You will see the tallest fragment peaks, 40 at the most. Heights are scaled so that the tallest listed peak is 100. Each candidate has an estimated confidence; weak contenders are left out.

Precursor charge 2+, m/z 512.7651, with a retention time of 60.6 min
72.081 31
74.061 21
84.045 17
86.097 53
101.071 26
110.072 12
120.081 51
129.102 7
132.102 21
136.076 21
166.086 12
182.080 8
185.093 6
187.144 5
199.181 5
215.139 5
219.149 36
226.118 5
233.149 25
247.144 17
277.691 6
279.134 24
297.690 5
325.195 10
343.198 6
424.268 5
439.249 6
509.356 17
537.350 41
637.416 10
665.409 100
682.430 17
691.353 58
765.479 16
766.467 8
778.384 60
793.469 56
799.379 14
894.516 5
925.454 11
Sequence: VFSPGRGASF (fairly confident, 90%)
PTMs: none | Theoretical neutral mass: 1023.5138 Da | Precursor mass error: +1.8 ppm | Explained intensity: 32% | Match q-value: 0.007 | Protein match: Inositol-trisphosphate 3-kinase B (ITPKB, P27987) | Location: 47-56 | Species: Homo sapiens | Order not fixed by the main ion series: P4-S9
Peak identities: Imm-V = 72.081, Imm-F = 120.081, y1 = 166.086, a2 = 219.149, b2 = 247.144, y7 = 691.353, y8 = 778.384, y9 = 925.454

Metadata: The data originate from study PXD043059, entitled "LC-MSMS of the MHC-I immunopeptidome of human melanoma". The sample originates from Homo sapiens. Sample conditions: extract: MHC class I immunoprecipitated peptides. Enzyme field: none; sample not digested. The experiment used orbitrap as its mass spectrometer.